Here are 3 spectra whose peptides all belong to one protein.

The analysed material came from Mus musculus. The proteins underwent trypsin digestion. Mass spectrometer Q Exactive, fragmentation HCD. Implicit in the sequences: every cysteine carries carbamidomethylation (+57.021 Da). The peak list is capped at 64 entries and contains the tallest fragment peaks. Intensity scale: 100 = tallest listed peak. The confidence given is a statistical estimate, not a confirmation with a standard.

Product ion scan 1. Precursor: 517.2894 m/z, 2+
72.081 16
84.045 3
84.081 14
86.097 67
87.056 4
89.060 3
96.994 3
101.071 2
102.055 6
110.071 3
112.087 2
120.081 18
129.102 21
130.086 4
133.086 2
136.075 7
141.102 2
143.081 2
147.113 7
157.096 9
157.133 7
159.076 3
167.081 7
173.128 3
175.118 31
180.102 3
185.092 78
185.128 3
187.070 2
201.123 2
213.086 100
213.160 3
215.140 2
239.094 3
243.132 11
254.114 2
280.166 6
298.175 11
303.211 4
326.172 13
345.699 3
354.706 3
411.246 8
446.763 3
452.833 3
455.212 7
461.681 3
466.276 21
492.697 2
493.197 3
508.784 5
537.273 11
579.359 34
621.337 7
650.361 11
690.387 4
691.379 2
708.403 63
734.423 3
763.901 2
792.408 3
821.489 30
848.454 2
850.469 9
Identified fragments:
y1 175.118
y2 303.211
y3 466.276
y4 579.359
y5 708.403
y5 2+ 354.706
y6 821.489
y6 2+ 411.246
y7 2+ 446.763
b2 213.086
b3 326.172
b4 455.212
y5-H2O 690.387
y5-NH3 691.379
y5-H2O 2+ 345.699
a2 185.092
a3 298.175
internal AL-CO 157.133
internal AL 185.128
internal LE-CO 215.140
internal LE 243.132
imm E-H2O 84.045
imm K-NH3 84.081
imm L/I 86.097
imm E 102.055
imm R-NH3 112.087
imm Y 136.075
Leading candidate: (+26)-DALEIYKR
How sure: strong, 85%

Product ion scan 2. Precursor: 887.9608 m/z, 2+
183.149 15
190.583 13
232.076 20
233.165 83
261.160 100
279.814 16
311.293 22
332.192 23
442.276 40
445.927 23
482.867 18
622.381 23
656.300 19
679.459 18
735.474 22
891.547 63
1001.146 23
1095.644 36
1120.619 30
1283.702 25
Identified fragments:
y5 622.381
y6 735.474
y8 891.547
y10 1120.619
y11 1283.702
b2 261.160
b3 332.192
a2 233.165
Leading candidate: LFACYNDGVINLLEK(+6)
How sure: very strong, 99%

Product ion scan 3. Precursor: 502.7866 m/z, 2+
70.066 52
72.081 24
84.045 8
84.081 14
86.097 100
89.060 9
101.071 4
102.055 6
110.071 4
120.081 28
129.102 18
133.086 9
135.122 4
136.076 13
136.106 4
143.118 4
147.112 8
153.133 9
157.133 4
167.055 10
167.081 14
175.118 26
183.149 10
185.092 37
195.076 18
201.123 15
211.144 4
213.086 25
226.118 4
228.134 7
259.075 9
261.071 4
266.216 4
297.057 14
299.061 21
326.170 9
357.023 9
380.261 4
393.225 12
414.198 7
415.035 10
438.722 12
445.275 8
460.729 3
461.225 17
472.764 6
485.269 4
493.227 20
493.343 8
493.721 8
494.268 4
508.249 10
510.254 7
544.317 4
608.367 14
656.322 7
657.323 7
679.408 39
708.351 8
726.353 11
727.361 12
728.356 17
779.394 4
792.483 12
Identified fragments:
y1 153.133
y2 266.216
y3 380.261
y4 493.343
y5 608.367
y6 679.408
y7 792.483
y8 2+ 445.275
b2 213.086
b3 326.170
y1-H2O 135.122
y1-NH3 136.106
b2-H2O 195.076
a2 185.092
prec-NH3 2+ 494.268
internal PL-CO 183.149
internal PL 211.144
internal LN 228.134
internal ADLN 414.198
imm P 70.066
imm L/I 86.097
Leading candidate: DPLADLNIK(+6)
How sure: very strong, 99%

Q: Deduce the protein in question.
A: Clathrin coat assembly protein AP180 (Snap91, Q61548).

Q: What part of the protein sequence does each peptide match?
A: LFACYNDGVINLLEK (207-221), DALEIYKR (232-239), DPLADLNIK (890-898).

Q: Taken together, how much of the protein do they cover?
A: Covered residues: 32/901 (4%).